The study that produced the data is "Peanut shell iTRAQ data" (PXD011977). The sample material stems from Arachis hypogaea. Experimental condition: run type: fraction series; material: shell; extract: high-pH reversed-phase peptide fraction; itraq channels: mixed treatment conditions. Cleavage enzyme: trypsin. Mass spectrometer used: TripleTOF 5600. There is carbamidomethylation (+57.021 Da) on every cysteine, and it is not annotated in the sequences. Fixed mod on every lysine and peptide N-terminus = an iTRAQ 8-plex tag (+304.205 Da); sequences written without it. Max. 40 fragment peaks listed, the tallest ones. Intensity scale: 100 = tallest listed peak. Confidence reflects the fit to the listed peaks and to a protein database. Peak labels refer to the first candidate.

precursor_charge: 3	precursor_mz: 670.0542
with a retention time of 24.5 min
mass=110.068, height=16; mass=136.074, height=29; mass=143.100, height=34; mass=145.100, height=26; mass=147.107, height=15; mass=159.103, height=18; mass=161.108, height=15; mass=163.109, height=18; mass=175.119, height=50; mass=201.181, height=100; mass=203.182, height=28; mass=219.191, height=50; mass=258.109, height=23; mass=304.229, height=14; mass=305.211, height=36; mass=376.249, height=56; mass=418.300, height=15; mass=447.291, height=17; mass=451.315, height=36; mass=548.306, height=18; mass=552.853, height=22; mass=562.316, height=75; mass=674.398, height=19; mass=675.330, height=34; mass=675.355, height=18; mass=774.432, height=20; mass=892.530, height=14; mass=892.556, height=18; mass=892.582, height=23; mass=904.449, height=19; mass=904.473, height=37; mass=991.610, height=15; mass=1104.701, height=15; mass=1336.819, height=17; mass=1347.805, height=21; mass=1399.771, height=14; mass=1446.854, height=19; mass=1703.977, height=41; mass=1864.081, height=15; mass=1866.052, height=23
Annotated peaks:
175.119 → y1
305.211 → intact tag
376.249 → b1
447.291 → b2
552.853 → y7^2+
562.316 → b3
674.398 → y10^2+
892.556 → y5
904.473 → b7
991.610 → y6
1104.701 → y7
1347.805 → y10
1446.854 → y11
Potential peptides:
1. AADVGADLVGKVER 0.99
Molecular formula: C73[13C]14H150N24[15N]2O27 | Share of listed intensity explained: 37% | Neutral mass: 2007.141 Da | Stretches of unproven order: G5-D7, G10-E13